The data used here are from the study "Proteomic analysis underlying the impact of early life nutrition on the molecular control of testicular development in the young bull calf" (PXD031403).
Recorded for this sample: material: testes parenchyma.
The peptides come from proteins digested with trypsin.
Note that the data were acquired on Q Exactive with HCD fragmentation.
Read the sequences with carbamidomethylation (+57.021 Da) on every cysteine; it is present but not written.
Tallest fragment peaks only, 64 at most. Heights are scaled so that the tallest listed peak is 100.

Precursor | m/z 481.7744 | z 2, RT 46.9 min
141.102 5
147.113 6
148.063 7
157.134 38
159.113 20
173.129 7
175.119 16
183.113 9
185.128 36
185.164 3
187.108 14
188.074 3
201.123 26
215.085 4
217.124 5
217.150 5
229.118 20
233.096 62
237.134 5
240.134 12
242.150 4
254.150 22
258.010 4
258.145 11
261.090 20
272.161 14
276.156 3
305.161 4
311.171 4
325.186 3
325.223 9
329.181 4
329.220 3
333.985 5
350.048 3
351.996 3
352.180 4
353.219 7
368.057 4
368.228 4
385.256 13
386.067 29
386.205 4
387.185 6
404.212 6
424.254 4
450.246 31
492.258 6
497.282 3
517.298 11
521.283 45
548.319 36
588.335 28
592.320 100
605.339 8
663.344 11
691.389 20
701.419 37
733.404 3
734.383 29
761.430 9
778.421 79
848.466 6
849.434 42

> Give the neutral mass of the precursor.
961.534 Da, calculated as (m/z − 1.00728) × 2.

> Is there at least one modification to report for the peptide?
No, there is none to report.

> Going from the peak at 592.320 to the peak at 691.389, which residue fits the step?
The peaks are 99.069 apart, matching valine (V) with residue mass 99.068.

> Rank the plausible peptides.
1. LASVAAGAFR (0.99)

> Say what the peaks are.
157.134 a2, 159.113 internal SV-CO, 175.119 y1, 185.128 b2, 187.108 internal SV, 240.134 internal ASV-H2O, 242.150 internal VAA, 254.150 b3-H2O, 258.145 internal ASV, 272.161 b3, 305.161 y2-NH3, 329.181 internal ASVA, 353.219 b4-H2O, 424.254 b5-H2O, 450.246 y4, 521.283 y5, 592.320 y6, 691.389 y7, 778.421 y8
Probably mixed in: LDADYPLR, charge 2, m/z 481.75; its peaks: 229.118 b2, 385.256 y3, 548.319 y4, 663.344 y5, 734.383 y6